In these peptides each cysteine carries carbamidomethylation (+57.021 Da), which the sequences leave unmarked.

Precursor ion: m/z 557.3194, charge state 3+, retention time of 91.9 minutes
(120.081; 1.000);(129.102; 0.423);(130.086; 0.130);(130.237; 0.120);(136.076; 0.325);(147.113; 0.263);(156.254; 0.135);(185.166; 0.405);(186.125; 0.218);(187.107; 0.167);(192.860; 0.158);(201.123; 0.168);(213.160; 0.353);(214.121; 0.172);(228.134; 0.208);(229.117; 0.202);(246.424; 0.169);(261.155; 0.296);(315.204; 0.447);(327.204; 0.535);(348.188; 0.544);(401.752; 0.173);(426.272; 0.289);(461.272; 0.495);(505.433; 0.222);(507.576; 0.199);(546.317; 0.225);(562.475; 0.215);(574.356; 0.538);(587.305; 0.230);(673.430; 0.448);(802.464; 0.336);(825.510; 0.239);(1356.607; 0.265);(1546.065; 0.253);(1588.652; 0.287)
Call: VLNVVDDIEVLLSNK, probability 99%
Explained intensity: 56%
Bonds covered: 10 of 14
Observed mass: 1668.936 Da
Order taken from the database: V1-L2, V5-I8
Matched peaks:
- y3, 348.188
- y5, 574.356
- b3, 327.204
- y4, 461.272
- y6, 673.430
- y1-H2O, 129.102
- a2, 185.166
- b2, 213.160
- y7, 802.464
- y2, 261.155
- b4, 426.272
- y1, 147.113
- NV-CO internal, 186.125
- LN internal, 228.134
- DI internal, 229.117
- NV internal, 214.121
- LS internal, 201.123
- y1-NH3, 130.086

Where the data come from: Protease for the digest: trypsin. Fragmentation technique: HCD.